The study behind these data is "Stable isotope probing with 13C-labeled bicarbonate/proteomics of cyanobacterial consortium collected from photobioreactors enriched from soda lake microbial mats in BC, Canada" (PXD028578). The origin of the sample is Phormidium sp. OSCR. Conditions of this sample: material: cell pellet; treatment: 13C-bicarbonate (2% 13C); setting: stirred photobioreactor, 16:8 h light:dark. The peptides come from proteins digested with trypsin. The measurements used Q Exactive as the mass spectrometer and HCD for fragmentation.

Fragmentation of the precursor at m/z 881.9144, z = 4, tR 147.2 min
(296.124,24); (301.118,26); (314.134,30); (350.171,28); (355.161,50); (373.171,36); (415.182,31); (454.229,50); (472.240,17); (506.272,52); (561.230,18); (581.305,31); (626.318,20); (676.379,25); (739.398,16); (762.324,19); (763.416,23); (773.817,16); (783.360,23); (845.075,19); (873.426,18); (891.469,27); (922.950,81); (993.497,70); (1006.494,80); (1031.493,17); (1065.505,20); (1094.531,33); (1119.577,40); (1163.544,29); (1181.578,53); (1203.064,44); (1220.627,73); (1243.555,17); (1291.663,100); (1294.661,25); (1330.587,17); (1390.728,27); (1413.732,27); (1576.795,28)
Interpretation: [+42.0106]-TTSTSNQMVKPYQGDPQMGHLSTPISDSAFTR
Confidence: probable, 90%
Chemical formula: C149H234N42O53S2
Calculated monoisotopic mass: 3523.6348 Da
Precursor error: -1.8 ppm
Explained intensity: 35%
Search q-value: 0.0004
Precursor neutral mass: 3523.628 Da
Stretches of unproven order: T1-T4, S5-Q7, M8-V9, P11-D15, P16-H20, S22-T23, P24-I25, S26-D27, S28-R32
Interpreted peaks: 581.305 is y5, 783.360 is y7, 993.497 is y9, 1181.578 is y11, 1294.661 is y12, 922.950 is y17++, 1203.064 is y22++, 845.075 is y23+++, 1031.493 is y28+++, 762.324 is b7, 314.134 is b3-H2O, 415.182 is b4-H2O, 1163.544 is b21-H2O++, 561.230 is internal-PYQGD